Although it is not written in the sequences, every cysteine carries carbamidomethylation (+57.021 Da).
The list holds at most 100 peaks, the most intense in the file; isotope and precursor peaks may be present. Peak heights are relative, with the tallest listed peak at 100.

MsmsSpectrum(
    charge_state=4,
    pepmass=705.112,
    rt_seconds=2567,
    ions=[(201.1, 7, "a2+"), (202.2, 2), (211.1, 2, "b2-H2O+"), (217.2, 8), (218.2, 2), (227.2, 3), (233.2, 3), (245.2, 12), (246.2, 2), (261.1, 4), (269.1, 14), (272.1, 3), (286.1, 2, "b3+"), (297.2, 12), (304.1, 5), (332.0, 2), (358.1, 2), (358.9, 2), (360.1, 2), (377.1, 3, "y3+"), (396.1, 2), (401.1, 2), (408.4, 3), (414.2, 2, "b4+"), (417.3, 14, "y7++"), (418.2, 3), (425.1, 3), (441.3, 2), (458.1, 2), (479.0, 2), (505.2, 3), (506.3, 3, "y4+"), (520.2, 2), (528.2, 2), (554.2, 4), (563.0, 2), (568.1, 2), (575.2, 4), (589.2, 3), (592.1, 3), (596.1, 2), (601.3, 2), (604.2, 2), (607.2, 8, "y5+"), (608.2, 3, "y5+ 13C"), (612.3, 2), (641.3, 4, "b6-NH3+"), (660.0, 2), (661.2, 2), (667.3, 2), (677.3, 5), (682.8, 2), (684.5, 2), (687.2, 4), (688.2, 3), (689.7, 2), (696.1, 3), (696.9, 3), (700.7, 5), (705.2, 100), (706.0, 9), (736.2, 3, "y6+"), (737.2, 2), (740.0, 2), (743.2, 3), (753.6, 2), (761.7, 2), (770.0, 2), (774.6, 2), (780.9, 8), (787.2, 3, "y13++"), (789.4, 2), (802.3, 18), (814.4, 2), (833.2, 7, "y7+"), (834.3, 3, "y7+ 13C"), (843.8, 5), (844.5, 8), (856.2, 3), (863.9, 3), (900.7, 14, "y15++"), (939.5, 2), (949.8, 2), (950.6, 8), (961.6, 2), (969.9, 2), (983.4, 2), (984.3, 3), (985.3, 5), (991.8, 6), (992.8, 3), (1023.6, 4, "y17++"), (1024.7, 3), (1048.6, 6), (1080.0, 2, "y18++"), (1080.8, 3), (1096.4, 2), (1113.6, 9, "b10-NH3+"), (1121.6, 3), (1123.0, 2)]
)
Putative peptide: EVGKPFIM[+15.9949]VINSVRPYHPETEAMR selected as M+1
Confidence: low, 60%
Close rivals: EVGKPFIM[+15.9949]VIN[+0.9840]SVRPYHPETEAMR - very low, 30%
A deamidated peptide is hard to tell from a heavier isotope of the unmodified one.
Species: Bacillus subtilis

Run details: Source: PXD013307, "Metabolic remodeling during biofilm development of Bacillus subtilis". Biological source: Bacillus subtilis subsp. subtilis NCIB 3610 = ATCC 6051 = DSM 10. The sample: strain: NCIB 3610; material: pellicle biofilm cells; time: 32 h. The digestion used trypsin. Fragmentation was carried out by HCD. MS2 resolution: low (0.5 m/z tolerance).